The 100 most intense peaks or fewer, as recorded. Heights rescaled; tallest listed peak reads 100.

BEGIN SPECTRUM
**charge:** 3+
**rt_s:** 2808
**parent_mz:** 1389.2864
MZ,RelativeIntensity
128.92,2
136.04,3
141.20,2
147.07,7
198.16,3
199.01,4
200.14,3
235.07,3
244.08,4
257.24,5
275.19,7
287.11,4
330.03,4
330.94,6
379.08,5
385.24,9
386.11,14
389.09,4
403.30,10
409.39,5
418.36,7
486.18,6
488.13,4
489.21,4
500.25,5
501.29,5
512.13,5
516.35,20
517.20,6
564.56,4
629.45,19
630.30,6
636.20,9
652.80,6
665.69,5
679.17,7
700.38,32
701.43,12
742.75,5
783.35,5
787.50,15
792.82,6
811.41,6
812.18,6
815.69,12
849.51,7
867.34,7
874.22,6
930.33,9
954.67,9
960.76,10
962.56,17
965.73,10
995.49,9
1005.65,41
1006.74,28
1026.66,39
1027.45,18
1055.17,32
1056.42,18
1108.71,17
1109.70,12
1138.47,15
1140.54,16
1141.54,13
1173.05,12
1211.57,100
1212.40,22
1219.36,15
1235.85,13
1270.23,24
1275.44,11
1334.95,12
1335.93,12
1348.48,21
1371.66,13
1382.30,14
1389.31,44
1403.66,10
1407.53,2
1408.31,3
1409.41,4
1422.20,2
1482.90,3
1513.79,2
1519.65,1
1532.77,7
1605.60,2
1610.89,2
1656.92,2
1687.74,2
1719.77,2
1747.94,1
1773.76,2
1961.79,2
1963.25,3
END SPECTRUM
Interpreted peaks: 147.07 = y1, 275.19 = y2, 403.30 = y3, 516.35 = y4, 629.45 = y5, 700.38 = y6, 1026.66 = y9, 1140.54 = y10, 1773.76 = y16, 995.49 = y18++, 1382.30 = y26++, 1961.79 = y37++, 244.08 = b2, 287.11 = b5++, 652.80 = b12++, 1403.66 = b13, 1348.48 = b26++, 1513.79 = b29++, 257.24 = y2-H2O, 385.24 = y3-H2O, 811.41 = y7-NH3, 517.20 = y4 isotope, 630.30 = y5 isotope, 1141.54 = y10 isotope
First choice: DQSNKQGDETNSVGEEGTATQDTSSQDSENPTQALLQQK
Chance of being right: 99%
Could also be: none close
Calculated mass: 4164.8439 Da | Mass error: -1.6 ppm | Share of listed intensity explained: 26% | Source protein: Protein NYNRIN (Nynrin, Q5DTZ0) | Residues: 287-325 | Organism: Mus musculus

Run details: The sample under study is from Mus musculus. Sample conditions: strain: TX1072 female embryonic stem cell line or derived clone; material: embryonic stem cell nuclear extract; extract: anti-FLAG immunoprecipitation, on-bead digest. Proteins were cut into peptides with trypsin. Instrument: Orbitrap Fusion, HCD. Fragment m/z values are accurate only to about 0.5.